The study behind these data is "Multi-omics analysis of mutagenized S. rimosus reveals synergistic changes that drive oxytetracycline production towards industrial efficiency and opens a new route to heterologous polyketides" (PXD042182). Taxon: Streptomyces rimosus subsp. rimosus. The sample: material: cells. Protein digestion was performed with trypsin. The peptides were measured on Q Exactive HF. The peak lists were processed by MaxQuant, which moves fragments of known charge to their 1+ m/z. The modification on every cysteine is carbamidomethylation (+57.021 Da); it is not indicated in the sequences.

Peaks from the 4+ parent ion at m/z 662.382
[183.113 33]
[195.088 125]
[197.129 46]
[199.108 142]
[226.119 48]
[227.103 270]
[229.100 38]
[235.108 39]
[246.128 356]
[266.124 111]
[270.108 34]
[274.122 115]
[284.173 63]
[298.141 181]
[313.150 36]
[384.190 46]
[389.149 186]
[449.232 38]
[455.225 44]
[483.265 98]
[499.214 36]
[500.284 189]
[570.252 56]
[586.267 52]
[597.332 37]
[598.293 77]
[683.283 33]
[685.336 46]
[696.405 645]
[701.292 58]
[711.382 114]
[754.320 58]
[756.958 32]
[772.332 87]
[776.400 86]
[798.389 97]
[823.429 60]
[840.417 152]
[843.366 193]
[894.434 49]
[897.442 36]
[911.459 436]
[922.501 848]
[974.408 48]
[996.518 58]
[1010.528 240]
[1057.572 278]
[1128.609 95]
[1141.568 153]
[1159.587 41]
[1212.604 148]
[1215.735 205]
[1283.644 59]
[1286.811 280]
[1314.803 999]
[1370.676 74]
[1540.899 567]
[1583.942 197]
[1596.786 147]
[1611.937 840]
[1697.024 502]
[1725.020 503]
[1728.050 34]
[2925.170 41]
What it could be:
* RVAPLSVRPAPAVPEALPEPVPERV, high
Modified residues: none
Molecular formula: C120H200N34O33
Share of listed intensity explained: 58%
Cleavages seen: 7 of 24
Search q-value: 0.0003
Precursor neutral mass: 2645.499 Da
What each peak is: int. VP = 197.129, int. PE-CO = 199.108, int. PE = 227.103, int. PEA = 298.141, y4 = 500.284, y6 = 696.405, y8 = 922.501, b12 = 1215.735, a13 = 1286.811, b13 = 1314.803, b15 = 1540.899, a16 = 1583.942, b16 = 1611.937, a17 = 1697.024, b17 = 1725.020